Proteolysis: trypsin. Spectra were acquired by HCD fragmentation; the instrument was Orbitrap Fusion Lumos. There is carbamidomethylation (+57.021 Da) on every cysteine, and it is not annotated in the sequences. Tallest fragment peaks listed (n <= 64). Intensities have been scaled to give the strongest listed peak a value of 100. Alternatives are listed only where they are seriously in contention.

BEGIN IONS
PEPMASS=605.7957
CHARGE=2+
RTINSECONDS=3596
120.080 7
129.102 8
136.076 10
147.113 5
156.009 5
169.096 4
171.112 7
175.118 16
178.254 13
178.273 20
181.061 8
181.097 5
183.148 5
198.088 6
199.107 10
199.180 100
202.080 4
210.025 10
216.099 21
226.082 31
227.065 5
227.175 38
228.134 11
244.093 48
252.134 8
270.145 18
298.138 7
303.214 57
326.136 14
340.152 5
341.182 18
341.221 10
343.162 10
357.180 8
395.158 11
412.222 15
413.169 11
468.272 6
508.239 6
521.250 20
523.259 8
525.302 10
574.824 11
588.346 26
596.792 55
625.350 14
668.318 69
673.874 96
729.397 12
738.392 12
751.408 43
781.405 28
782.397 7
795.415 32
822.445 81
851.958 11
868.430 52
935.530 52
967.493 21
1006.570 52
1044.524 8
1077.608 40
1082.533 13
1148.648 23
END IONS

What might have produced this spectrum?
QDVSIFNMTR 0.99

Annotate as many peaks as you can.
{"F immonium": 120.080, "y1": 175.118, "a2": 216.099, "b2-18": 226.082, "b2-17": 227.065, "b2": 244.093, "b3-17": 326.136, "b3": 343.162, "b4-17": 413.169, "y4": 521.250, "p-18^2": 596.792, "y5": 668.318, "y6": 781.405, "y7": 868.430, "y8": 967.493, "y9": 1082.533}

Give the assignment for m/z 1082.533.
m/z 1082.533 = y9; the last 9 residues (DVSIFNMTR), charge 1+.

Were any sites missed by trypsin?
None present.

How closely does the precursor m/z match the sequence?
The calculated value is m/z 605.7979, and the resulting error is -3.6 ppm.

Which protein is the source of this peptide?
Fructose-bisphosphate aldolase (Aldoart1, A6ZI46), residues 6 to 15.